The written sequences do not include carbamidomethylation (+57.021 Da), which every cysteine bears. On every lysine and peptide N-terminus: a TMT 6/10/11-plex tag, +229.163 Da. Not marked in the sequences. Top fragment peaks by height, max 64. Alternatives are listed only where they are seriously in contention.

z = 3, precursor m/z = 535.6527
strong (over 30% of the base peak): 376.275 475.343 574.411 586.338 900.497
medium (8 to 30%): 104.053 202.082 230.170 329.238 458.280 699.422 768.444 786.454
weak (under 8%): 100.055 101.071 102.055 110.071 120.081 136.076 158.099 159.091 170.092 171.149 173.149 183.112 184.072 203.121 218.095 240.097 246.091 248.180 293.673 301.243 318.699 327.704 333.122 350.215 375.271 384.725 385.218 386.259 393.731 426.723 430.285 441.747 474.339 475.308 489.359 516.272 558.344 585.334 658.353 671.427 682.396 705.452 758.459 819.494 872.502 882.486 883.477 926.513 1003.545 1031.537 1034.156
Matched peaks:
101.071  immonium Q
102.055  immonium E
104.053  immonium M
184.072  int(SN-H2O)
202.082  int(SN)
218.095  int(NM-CO)
230.170  cleaved tag
246.091  int(NM)
301.243  a1
329.238  b1
333.122  int(SNM)
376.275  y1
430.285  a2
458.280  b2
475.343  y2
558.344  a3
574.411  y3
586.338  b3
671.427  a4
682.396  b4-NH3
699.422  b4
705.452  y4
758.459  a5
768.444  b5-H2O
786.454  b5
819.494  y5
872.502  a6
882.486  b6-H2O
883.477  b6-NH3
900.497  b6
1003.545  a7
1031.537  b7
Putative peptide: VEQLSNMVVK
Confidence in the match: almost certain, 99%
Modifications: only the fixed ones
Theoretical neutral mass: 1603.9373 Da
Mass error: -0.6 ppm
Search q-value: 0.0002
Source protein: Transforming growth factor beta-3 proprotein (Tgfb3, P17125)
Location: 396-405
Organism: Mus musculus
Measured neutral mass: 1603.936 Da
Order not shown by the fragments: none

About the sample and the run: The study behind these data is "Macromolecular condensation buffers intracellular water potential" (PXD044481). The sample material stems from Mus musculus. Primary mouse lung fibroblasts were adapted for two weeks to different temperatures and medium osmolarities to study proteome and phosphoproteome adaptation to changes in water potential. Ten samples (five conditions in duplicate) were TMT-labelled, pooled and fractionated. Sample conditions: material: primary lung fibroblasts; tmt channels: control, hypoosmotic, hyperosmotic, low temperature, high temperature (duplicates) mixed in one run. The proteins underwent trypsin digestion. Recorded with HCD fragmentation (instrument: Q Exactive).